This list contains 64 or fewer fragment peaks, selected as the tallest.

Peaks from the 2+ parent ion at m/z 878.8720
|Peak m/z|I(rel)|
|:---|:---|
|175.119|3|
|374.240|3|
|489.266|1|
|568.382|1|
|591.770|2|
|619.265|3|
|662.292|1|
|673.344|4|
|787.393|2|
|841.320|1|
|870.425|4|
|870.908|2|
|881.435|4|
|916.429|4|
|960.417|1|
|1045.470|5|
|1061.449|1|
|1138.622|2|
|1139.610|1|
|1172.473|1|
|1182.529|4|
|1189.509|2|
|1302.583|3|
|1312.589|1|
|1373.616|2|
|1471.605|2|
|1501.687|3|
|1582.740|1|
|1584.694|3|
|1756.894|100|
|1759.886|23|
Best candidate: GDLC[Carbamidomethyl]EHEENPC[Carbamidomethyl]QLR [0.99]
Mods: carbamidomethylation on C4 and carbamidomethylation on C11
Molecular formula: C69H109N23O27S2
Mass error: -0.6 ppm
Matched intensity: 16%
Bonds covered: 8 of 13
Source protein: Basement membrane-specific heparan sulfate proteoglycan core protein (HSPG2, P98160)
Species: Homo sapiens
Order taken from the database: G1-D2, C4-E5, P10-L13
Peak labels: 1045.470: y8; 916.429: y7; 1182.529: y9; 673.344: y5; 175.119: y1; 1584.694: y12; 787.393: y6; 591.770: y9++; 1471.605: y11; 841.320: b7

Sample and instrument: Organism(s): Homo sapiens. Recorded for this sample: material: kidney glomeruli (laser-microdissected, FFPE biopsy); clinical group: primary focal segmental glomerulosclerosis. The digestion used trypsin. Measured on Q Exactive.